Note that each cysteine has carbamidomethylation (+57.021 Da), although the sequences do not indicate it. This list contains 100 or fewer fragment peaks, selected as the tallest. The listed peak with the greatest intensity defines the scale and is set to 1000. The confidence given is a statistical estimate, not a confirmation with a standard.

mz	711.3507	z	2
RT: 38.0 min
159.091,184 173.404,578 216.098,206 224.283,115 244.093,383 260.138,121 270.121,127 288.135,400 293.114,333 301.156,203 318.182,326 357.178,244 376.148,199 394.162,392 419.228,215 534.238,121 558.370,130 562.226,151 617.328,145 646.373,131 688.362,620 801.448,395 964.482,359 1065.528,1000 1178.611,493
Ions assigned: y5 = 617.33, y6 = 688.36, y7 = 801.45, y8 = 964.48, y9 = 1065.53, y10 = 1178.61, b2 = 244.09, b3 = 357.18, a2 = 216.10
Peptide matches:
1) NELTM[Dioxidation]IAEIAER 0.90
Elemental formula: C58H100N16O23S
Calculated monoisotopic mass: 1420.6868 Da
Precursor error: +0.0 ppm
Share of listed intensity explained: 51%
Cleavages seen: 6 of 11
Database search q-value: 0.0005
Order taken from the database: N1-E2, E8-R12

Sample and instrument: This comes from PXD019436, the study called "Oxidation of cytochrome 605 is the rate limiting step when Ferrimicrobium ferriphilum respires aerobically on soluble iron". Sample source (organism): Ferrimicrobium acidiphilum DSM 19497. Experimental condition: strain: DSM 19497; material: cells. Proteolytic enzyme: trypsin. The measurements used Orbitrap Fusion as the mass spectrometer and HCD for fragmentation.